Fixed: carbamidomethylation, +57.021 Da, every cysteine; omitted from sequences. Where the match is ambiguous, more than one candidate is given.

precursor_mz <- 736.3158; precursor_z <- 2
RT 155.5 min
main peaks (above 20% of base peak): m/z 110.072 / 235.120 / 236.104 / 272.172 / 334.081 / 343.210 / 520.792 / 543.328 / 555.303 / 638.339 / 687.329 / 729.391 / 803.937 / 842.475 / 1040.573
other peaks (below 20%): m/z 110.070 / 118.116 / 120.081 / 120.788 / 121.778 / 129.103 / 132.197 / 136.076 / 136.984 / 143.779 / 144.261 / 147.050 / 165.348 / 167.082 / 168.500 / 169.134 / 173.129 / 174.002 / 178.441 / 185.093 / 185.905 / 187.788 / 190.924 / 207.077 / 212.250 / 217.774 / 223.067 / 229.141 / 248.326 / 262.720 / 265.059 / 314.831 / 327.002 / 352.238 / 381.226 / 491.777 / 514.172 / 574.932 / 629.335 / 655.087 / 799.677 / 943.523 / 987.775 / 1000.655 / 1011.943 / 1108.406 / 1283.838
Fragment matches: 272.172 = y2; 343.210 = y3; 543.328 = y5; 729.391 = y7; 842.475 = y8; 943.523 = y9; 1040.573 = y10; 520.792 = y10^2; 265.059 = b2; 555.303 = y11-98^2; 167.082 = b2-98; 334.081 = b3-98; 687.329 = precursor-98^2
Leading candidate: S[Phospho]PS[Phospho]PTLGESLAPR, probability 99%
Mods: phosphorylation on S1 and phosphorylation on S3
Chemical formula: C56H96N16O26P2
Error: +0.9 ppm
Matched intensity: 41%
From protein: Pleckstrin homology-like domain family B member 1 (Phldb1, Q6PDH0)
Precursor neutral mass: 1470.617 Da
Stretches of unproven order: S1-P2, G7-E8, S9-L10, P12-R13

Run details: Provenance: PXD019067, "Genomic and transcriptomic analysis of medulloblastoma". The specimen is from Mus musculus. Sample conditions: material: cerebellar neural progenitor cells (primary culture); extract: phosphopeptides. The digest was prepared with trypsin. These spectra were measured on LTQ Orbitrap Elite.